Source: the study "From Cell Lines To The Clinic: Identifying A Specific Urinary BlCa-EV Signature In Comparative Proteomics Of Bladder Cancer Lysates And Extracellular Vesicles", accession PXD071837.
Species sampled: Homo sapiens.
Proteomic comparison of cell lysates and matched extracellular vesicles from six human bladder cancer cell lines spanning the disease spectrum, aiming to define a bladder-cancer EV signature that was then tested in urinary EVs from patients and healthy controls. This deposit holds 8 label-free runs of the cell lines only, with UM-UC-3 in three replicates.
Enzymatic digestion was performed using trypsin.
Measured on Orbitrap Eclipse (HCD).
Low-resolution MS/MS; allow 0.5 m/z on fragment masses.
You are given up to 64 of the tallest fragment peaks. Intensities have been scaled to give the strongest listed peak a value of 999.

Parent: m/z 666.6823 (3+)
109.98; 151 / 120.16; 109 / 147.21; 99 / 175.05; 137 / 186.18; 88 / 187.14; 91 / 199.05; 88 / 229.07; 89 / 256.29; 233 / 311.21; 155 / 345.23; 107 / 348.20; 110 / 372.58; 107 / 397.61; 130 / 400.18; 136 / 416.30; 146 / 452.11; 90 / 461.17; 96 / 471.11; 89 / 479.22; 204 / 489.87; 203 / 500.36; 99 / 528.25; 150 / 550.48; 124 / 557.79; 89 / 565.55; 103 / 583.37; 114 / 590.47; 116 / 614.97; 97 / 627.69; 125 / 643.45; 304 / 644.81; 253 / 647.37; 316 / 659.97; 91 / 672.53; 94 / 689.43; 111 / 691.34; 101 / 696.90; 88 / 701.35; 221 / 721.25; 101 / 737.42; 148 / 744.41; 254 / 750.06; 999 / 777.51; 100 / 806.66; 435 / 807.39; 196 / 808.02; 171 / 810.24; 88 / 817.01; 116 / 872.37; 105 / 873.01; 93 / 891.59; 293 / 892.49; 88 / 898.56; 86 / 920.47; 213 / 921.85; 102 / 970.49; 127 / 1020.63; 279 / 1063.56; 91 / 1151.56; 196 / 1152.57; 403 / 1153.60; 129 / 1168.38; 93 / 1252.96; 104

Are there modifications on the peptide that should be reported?
No modification to report.

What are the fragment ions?
175.05 y1 +R
416.30 y3 +LQ
643.45 y5 +NI
744.41 y6 +T
891.59 y7 +F
1020.63 y8 +E
1151.56 y9 +M
644.81 y10++ +H
701.35 y11++ +I
750.06 y12++ +P
806.66 y13++ +L
872.37 y14++ +M
920.47 y15++ +P
256.29 b3 +TGP
500.36 b5 +ML
489.87 b9++
109.98 imm. H
120.16 imm. F
892.49 y7 isotope

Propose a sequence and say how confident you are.
TGPMLPIHMEFTNILQR (confidence 0.99)

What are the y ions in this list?
y1, y3, y5, y6, y7, y8, y9, y10, y11, y12, y13, y14 and y15.

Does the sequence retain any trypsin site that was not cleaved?
No missed sites.

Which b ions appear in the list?
b3, b5 and b9.